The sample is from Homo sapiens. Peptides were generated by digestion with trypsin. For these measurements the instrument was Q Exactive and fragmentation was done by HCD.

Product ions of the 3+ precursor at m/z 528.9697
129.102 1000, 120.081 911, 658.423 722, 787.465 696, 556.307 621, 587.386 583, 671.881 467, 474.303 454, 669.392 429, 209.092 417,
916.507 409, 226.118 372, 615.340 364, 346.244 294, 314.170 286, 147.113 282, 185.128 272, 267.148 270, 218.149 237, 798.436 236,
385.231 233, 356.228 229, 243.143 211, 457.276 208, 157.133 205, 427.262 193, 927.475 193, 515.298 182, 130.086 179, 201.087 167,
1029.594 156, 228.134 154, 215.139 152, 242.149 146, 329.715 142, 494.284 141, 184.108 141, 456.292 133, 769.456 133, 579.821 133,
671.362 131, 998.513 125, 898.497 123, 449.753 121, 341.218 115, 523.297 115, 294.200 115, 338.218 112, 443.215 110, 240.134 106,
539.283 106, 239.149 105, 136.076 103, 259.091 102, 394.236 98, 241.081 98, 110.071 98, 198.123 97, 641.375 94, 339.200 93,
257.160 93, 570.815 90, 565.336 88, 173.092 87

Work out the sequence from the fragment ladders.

A precursor at m/z 528.9697 with charge 3+ means a neutral mass of 1583.887 Da.

For the y series, read from the C-terminus and start from water plus a proton (19.018):
y1 147.113: +128.095 = K
y2 218.149: +71.036 = A
y3 346.244: +128.095 = K
y4 474.303: +128.059 = Q
y5 587.386: +113.083 = L/I
y6 658.423: +71.037 = A
y7 787.465: +129.042 = E
y8 916.507: +129.042 = E
y9 1029.594: +113.087 = L/I
The last y ion falls 555.30 short of MH+, which corresponds to unidentified residues

b series, N-terminal end first, starting from the mass of a proton (1.007):
b2 243.143: +242.136 = a gap that could be E + L/I, or K + N
b3 356.228: +113.085 = L/I
b4 427.262: +71.034 = A
b5 556.307: +129.045 = E
b6 669.392: +113.085 = L/I
b7 798.436: +129.044 = E
b8 927.475: +129.039 = E
b9 998.513: +71.038 = A

So far the sequence reads <242.136>LAELEEALQKAK, with masses in place of the unread parts. Read L as L or I.

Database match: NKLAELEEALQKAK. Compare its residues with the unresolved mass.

The gap of 242.136 is NK, calculated 242.138.
Its calculated mass is 1583.888 Da, and the precursor gives 1583.887.

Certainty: very high
Peak assignments: 129.10: y1-H2O+; 130.09: y1-NH3+; 147.11: y1+; 157.13: internal LA-CO; 173.09: internal AE-CO; 185.13: internal LA; 201.09: internal AE; 218.15: y2+; 226.12: b2-NH3+; 241.08: internal EE-H2O; 242.15: internal LQ; 243.14: b2+; 257.16: internal QK; 259.09: internal EE; 294.20: y5++; 314.17: internal LAE; 329.72: y6++; 338.22: b3-H2O+; 339.20: b3-NH3+; 346.24: y3+; 356.23: b3+; 385.23: y7-H2O++; 394.24: y7++; 427.26: b4+; 443.22: internal AELE; 449.75: y8-H2O++; 456.29: y4-H2O+; 457.28: y4-NH3+; 474.30: y4+; 515.30: y9++; 523.30: precursor-NH3+++; 539.28: b5-NH3+; 556.31: b5+; 570.82: y10-H2O++; 579.82: y10++; 587.39: y5+; 615.34: y11++; 658.42: y6+; 669.39: b6+; 671.88: y12++; 769.46: y7-H2O+; 787.47: y7+; 798.44: b7+; 898.50: y8-H2O+; 916.51: y8+; 927.48: b8+; 998.51: b9+; 1029.59: y9+